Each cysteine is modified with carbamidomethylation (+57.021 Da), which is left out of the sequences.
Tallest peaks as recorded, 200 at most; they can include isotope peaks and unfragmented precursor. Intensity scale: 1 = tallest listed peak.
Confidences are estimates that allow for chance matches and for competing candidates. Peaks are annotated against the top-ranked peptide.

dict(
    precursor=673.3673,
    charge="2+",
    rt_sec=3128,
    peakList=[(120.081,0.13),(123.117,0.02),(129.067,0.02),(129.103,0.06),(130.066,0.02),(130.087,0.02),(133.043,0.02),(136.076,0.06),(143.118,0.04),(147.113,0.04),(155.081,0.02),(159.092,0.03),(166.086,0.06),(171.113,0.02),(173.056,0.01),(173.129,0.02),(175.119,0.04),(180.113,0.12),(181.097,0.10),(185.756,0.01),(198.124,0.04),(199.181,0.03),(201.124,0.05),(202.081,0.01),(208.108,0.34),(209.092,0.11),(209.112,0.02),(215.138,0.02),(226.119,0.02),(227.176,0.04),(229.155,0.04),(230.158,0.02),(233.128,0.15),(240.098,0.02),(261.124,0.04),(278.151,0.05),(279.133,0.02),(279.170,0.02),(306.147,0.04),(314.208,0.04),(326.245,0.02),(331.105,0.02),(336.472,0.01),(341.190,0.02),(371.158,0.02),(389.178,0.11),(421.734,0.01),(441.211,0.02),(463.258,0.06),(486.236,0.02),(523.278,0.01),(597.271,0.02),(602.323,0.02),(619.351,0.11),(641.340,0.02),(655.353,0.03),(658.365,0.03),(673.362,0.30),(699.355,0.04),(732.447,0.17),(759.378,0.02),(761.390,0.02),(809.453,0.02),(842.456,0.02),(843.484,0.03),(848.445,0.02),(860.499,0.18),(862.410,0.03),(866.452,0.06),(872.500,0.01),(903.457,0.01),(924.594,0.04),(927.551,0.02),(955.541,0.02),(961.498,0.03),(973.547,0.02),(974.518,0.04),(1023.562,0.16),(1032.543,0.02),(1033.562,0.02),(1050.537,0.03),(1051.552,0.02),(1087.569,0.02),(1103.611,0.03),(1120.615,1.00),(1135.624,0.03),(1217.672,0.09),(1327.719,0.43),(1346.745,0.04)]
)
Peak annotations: F immonium at 120.081; Y immonium at 136.076; y1 at 166.086; int. SL-CO at 173.129; a2 at 198.124; int. SL at 201.124; b2-H2O at 208.108; b2-NH3 at 209.092; b2-H2O 13C at 209.112; b2 at 226.119; int. PY-CO at 233.128; int. PY at 261.124; y2 at 279.170; b3-NH3 at 306.147; int. RPS at 341.190; y4 at 463.258; b4 at 486.236; b5-NH3 at 597.271; y5 at 619.351; int. PYQLR at 658.365; p++ at 673.362; y6 at 732.447; y7 at 860.499; b7-NH3 at 866.452; y8 at 1023.562; b9-NH3 at 1050.537; y9 at 1120.615; y10 at 1217.672
Top candidate: QPPYQLRPSLF, 99%
Mods: none
Elemental formula: C64H96N16O16
Bond coverage: 9 of 10
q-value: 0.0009
Neutral mass: 1344.720 Da
Termini: one end was not made by the enzyme
Stretches of unproven order: P8-S9

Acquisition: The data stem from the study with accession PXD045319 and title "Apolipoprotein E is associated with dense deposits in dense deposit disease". Organism(s): Homo sapiens. Recorded for this sample: material: laser-microdissected glomeruli (FFPE kidney biopsy). Digestion: trypsin.